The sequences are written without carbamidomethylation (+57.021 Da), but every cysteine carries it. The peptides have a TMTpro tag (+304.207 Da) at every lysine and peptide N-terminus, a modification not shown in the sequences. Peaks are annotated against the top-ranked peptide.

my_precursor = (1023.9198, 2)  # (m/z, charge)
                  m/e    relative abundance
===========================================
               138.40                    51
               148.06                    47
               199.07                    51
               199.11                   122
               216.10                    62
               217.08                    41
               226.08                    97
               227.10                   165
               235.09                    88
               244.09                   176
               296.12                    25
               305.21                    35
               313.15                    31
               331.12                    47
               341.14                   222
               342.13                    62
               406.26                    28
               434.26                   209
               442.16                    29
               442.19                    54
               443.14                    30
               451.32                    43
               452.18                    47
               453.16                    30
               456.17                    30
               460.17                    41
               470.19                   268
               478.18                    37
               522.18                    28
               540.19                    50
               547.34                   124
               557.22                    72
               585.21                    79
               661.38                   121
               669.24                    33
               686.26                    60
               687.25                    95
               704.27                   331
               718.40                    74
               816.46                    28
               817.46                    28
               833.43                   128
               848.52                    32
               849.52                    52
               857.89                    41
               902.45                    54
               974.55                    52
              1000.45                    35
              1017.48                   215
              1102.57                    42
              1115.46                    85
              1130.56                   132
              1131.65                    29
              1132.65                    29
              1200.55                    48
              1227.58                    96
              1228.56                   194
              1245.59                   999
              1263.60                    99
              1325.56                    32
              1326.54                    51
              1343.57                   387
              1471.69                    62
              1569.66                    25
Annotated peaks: 148.06 -> y1; 199.11 -> internal PE-CO; 216.10 -> internal EN-CO; 217.08 -> y2-H2O; 226.08 -> internal EN-H2O; 227.10 -> internal PE; 235.09 -> y2; 244.09 -> internal EN; 305.21 -> intact tag; 331.12 -> internal NES; 341.14 -> internal PEN; 342.13 -> internal DPE; 406.26 -> a1; 434.26 -> b1; 456.17 -> internal DPEN; 460.17 -> y4-H2O; 470.19 -> internal PENE; 478.18 -> y4; 547.34 -> b2; 557.22 -> internal PENES; 661.38 -> b3; 686.26 -> y6-H2O; 687.25 -> y6-NH3; 704.27 -> y6; 718.40 -> b4; 833.43 -> b5; 902.45 -> b6-H3PO4; 1017.48 -> b7-H3PO4; 1115.46 -> b7; 1130.56 -> b8-H3PO4; 1245.59 -> b9-H3PO4; 1325.56 -> b9-H2O; 1326.54 -> b9-NH3; 1343.57 -> b9; 1471.69 -> b11-H3PO4; 1569.66 -> b11
Likeliest peptide: ELNGDS[+79.9663]DLDPENESE
Assignment confidence: very high, 99%
Chemical formula: C73[13C]7H125N18[15N]2O40P
Theoretical neutral mass: 2045.8275 Da
Backbone bonds with an ion: 10 of 14
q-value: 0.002
Taxon: Homo sapiens
Precursor neutral mass: 2045.825 Da
Specificity: one end was not made by the enzyme

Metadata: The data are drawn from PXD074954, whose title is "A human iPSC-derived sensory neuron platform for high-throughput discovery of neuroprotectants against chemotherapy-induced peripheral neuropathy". Organism of origin: Homo sapiens. Sample conditions: run type: fraction series; extract: Fe-NTA phosphopeptide enrichment; fraction: 5. Protease: trypsin. Spectra from Orbitrap Ascend, fragmentation method HCD.